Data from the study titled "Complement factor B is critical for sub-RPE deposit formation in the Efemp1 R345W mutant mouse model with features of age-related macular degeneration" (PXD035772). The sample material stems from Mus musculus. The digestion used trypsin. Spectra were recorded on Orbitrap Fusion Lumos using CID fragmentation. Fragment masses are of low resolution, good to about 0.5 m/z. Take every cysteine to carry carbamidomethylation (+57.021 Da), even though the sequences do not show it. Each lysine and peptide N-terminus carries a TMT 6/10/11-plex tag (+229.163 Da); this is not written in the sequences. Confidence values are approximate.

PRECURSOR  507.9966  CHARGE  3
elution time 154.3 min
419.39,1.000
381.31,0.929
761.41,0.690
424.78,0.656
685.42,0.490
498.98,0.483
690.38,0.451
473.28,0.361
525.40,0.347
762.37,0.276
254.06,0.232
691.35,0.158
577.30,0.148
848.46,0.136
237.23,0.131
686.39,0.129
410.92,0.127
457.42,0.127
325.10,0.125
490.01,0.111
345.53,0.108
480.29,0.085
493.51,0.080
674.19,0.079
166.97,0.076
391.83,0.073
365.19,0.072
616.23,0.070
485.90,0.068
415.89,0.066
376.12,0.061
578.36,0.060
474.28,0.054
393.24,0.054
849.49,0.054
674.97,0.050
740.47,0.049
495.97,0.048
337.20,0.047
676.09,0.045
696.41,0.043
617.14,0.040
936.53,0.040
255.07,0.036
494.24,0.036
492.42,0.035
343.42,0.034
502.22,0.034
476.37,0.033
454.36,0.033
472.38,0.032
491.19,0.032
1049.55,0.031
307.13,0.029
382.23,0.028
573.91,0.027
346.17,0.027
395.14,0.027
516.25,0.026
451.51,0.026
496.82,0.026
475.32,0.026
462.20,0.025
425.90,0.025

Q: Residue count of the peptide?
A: A total of 10 residues.

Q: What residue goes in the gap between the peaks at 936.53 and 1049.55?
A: Here the gap is 113.02, a match for leucine or isoleucine (L/I) with its residue mass of 113.08.

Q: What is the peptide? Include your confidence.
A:
1. LQTLPPGLPK 99%

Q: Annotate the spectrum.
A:
ion	m/z
y2++	237.23
b5++	391.83
y6++	419.39
b2-NH3	454.36
y2	473.28
y2 13C	474.28
b8++	525.40
b9++	573.91
b4	685.42
b4 13C	686.39
y5	740.47
b7	936.53
b8	1049.55

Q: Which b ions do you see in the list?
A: b4, b5, b7, b8 and b9.

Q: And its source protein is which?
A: Podocan (Podn, Q7TQ62), residues 443 to 452.